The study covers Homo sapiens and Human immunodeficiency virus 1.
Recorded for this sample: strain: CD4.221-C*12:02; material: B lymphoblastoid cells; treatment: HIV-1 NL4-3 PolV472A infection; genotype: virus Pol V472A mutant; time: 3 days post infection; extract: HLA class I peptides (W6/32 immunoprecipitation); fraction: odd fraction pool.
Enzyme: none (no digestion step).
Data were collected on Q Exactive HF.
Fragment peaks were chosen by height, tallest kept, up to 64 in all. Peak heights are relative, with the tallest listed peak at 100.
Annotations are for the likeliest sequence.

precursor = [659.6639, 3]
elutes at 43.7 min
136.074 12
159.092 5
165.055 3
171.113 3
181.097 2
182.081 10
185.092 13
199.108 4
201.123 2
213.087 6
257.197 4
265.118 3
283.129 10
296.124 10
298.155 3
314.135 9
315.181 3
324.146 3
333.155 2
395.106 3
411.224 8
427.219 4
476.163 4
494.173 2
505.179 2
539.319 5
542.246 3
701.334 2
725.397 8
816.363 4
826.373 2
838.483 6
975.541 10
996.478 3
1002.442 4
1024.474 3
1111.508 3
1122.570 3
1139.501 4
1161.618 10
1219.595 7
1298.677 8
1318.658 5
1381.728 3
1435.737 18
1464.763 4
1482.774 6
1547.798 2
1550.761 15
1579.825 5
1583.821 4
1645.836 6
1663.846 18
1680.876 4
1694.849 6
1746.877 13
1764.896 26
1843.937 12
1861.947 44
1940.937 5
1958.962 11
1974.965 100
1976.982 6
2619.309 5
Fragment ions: 182.081: y1+ +Y, 283.129: y2+ +T, 411.224: y3+ +K, 539.319: y4+ +K, 725.397: y5+ +W, 838.483: y6+ +L, 975.541: y7+ +H, 1161.618: y8+ +W, 1298.677: y9+ +H, 1435.737: y10+ +H, 1550.761: y11+ +D, 1663.846: y12+ +L, 1764.896: y13+ +T, 1861.947: y14+ +P, 213.087: b2+ +DP, 314.135: b3+ +T, 427.219: b4+ +L, 542.246: b5+ +D, 816.363: b7+ +HH, 1002.442: b8+ +W, 1139.501: b9+ +H, 1694.849: b13+, 265.118: y2-H2O+, 1645.836: y12-H2O+, 1746.877: y13-H2O+, 1843.937: y14-H2O+, 296.124: b3-H2O+, 185.092: a2+, 1111.508: a9+, 1976.982: p+, 171.113: int(PT-CO), 181.097: int(PT-H2O), 199.108: int(PT), 257.197: int(KK), 315.181: int(WK), 324.146: int(HW), 701.334: int(PTLDHH), 136.074: Imm-Y, 159.092: Imm-W
Suggested sequence: DPTLDHHWHLWKKTY
Posterior probability: 99%
Calculated monoisotopic mass: 1975.9693 Da; Precursor mass error: +0.3 ppm; Intensity explained: 64%; Bond coverage: 14 of 14; Protein's organism: Homo sapiens; Residues whose order the peaks leave open: none